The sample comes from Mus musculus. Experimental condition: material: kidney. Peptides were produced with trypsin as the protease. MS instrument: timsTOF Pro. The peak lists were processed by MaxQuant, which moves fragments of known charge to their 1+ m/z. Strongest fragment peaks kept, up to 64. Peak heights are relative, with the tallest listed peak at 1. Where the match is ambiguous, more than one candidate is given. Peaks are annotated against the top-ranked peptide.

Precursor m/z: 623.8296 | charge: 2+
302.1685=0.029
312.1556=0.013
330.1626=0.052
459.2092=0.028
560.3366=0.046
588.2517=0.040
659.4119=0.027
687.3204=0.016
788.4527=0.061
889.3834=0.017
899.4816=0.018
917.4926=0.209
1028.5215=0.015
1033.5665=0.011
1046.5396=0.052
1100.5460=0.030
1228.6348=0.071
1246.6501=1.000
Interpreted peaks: 560.3366 y5, 659.4119 y6, 788.4527 y7, 917.4926 y8, 1046.5396 y9, 330.1626 b2, 459.2092 b3, 588.2517 b4, 687.3204 b5, 1100.5460 b9, 899.4816 y8-18, 1028.5215 y9-18, 312.1556 b2-18, 302.1685 a2, 1246.6501 parent
Likeliest peptide: K[Lactyl]EEEVSNLVK
Est. probability: 0.90
Other contenders: n/a
Modifications: lactylation on K1; Calculated monoisotopic mass: 1245.6452 Da; Precursor mass error: -0.5 ppm; Cleavages seen: 6 of 9; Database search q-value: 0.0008; Protein match: Peroxisomal trans-2-enoyl-CoA reductase (Pecr, Q99MZ7); Residues: 83-92; Organism: Mus musculus; Neutral mass: 1245.645 Da